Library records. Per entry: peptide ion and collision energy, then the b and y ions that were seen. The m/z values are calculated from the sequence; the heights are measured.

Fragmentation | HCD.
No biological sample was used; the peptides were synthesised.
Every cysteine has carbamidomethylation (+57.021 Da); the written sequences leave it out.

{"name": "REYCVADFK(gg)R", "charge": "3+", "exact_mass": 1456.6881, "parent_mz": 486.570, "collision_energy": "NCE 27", "peakList": [[894.38, 10, "b7+"], [849.46, 10, "y6+"], [779.35, 8, "b6+"], [750.39, 88, "y5+"], [708.31, 53, "b5+"], [679.35, 100, "y4+"], [609.24, 98, "b4+"], [564.33, 36, "y3+"], [505.25, 2, "y7++"], [449.21, 23, "b3+"], [417.26, 13, "y2+"], [390.18, 2, "b6++"], [375.70, 6, "y5++"], [354.66, 6, "b5++"], [340.18, 6, "y4++"], [305.13, 25, "b4++"], [286.15, 3, "b2+"], [282.67, 5, "y3++"], [175.12, 7, "y1+"]]}

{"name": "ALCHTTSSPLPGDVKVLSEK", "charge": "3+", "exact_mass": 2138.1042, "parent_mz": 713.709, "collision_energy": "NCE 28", "peakList": [[1071.60, 65, "y10+"], [1068.51, 30, "b10+"], [978.00, 2, "y18++"], [974.55, 10, "y9+"], [917.53, 2, "y8+"], [897.98, 6, "y17++"], [888.97, 4, "b17++"], [858.38, 20, "b8+"], [829.45, 6, "y16++"], [802.50, 5, "y7+"], [778.93, 4, "y15++"], [771.35, 4, "b7+"], [703.43, 4, "y6+"], [684.31, 4, "b6+"], [641.37, 7, "y12++"], [583.27, 4, "b5+"], [575.34, 4, "y5+"], [536.31, 100, "y10++"], [534.76, 4, "b10++"], [482.22, 1, "b4+"], [478.22, 13, "b9++"], [476.27, 4, "y4+"], [429.69, 5, "b8++"], [401.76, 4, "y7++"], [363.19, 4, "y3+"], [345.16, 2, "b3+"], [185.13, 4, "b2+"], [147.11, 5, "y1+"]]}

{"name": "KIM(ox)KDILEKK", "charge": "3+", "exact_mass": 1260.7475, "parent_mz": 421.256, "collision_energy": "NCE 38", "peakList": [[873.54, 14, "y7+"], [745.45, 38, "y6+"], [632.34, 14, "b5+"], [630.42, 24, "y5+"], [517.33, 81, "y4+"], [510.79, 5, "y8++"], [404.25, 43, "y3+"], [389.22, 19, "b3+"], [316.68, 14, "b5++"], [275.21, 100, "y2+"], [242.19, 10, "b2+"], [195.11, 10, "b3++"], [147.11, 76, "y1+"]]}

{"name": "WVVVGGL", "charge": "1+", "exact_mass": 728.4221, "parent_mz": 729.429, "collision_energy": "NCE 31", "peakList": [[541.31, 3, "b5+"], [484.29, 3, "b4+"], [444.28, 7, "y5+"], [385.22, 57, "b3+"], [345.21, 10, "y4+"], [286.15, 100, "b2+"], [246.14, 13, "y3+"], [189.12, 9, "y2+"], [132.10, 4, "y1+"]]}